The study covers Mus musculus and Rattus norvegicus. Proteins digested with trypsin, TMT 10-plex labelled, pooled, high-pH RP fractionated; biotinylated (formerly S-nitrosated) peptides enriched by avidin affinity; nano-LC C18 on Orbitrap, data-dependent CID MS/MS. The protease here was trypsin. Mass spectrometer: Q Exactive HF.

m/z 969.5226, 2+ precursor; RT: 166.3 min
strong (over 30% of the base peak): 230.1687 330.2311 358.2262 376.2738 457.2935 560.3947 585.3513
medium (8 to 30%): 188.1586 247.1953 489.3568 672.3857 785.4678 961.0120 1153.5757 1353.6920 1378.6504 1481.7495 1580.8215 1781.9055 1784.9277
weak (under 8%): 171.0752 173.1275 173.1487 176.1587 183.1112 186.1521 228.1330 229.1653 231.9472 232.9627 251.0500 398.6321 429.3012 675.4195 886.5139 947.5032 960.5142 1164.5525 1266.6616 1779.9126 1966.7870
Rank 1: (+229.16)-QVQSLTC(+45.99)EVDALK(+229.16), high, 99%
Mods: a TMT 6/10/11-plex tag on the N-terminus, methylthio (MMTS) blocking on C7 and a TMT 6/10/11-plex tag on K13
Molecular formula: C77[13C]8H146N18[15N]2O26S2
Theoretical neutral mass: 1937.0368 Da
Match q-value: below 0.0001
Order not shown by the fragments: C7-E8
Assignments: 230.17 [cleaved tag], 358.23 [b1], 560.39 [y3], 457.29 [b2], 376.27 [y1], 330.23 [a1], 585.35 [b3], 961.01 [p-NH3^2], 672.39 [b4], 1378.65 [b10], 785.47 [b5], 1481.75 [y11], 1580.82 [y12], 1353.69 [y10], 1153.58 [y8], 489.36 [y2], 960.51 [p-H2O^2], 1164.55 [b8], 1266.66 [y9], 429.30 [a2], 886.51 [b6], 675.42 [y4], 251.05 [int(TC(+45.99))], 228.13 [int(VQ)]